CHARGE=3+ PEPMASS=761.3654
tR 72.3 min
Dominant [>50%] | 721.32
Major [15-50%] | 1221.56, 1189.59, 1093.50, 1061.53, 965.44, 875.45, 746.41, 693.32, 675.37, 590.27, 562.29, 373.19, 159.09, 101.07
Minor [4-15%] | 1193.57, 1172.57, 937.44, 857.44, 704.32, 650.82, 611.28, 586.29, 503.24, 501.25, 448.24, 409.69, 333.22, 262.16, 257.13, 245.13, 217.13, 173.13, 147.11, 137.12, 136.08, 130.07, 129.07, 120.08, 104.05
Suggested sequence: RSQMSMPFQQWEALNDSVK (99%)
Chemical formula: C98H152N28O31S2; Precursor error: +5.4 ppm; Matched intensity: 93%; Observed mass: 2281.074 Da
Peak assignments: 721.32 (b6), 875.45 (y8), 1061.53 (y9), 746.41 (y7), 159.09 (imm. W), 965.44 (b8), 373.19 (internal PFQ), 693.32 (a6), 562.29 (y5), 675.37 (y6), 1221.56 (b10), 1093.50 (b9), 101.07 (imm. Q), 1189.59 (y10), 590.27 (b5), 217.13 (internal PF-CO), 245.13 (internal PF), 937.44 (a8), 501.25 (internal PFQQ), 1172.57 (y10-NH3), 104.05 (imm. M), 611.28 (b10 2+), 333.22 (y3), 147.11 (y1), 120.08 (imm. F), 257.13 (internal QQ), 857.44 (y8-H2O), 448.24 (y4), 704.32 (b11 2+), 503.24 (b4), 409.69 (b7 2+), 1193.57 (a10), 586.29 (y10-H2O 2+), 650.82 (y11-NH3 2+)

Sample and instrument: The material is from Homo sapiens. Sample details: extract: whole proteome; method: triplex SILAC (light/medium/heavy), basic reversed-phase fractionation, Q Exactive; silac mix: light DMSO, medium lenalidomide 1 uM, heavy lenalidomide 10 uM; fraction: 17. Protease used: trypsin. MS2 fragmentation method: HCD.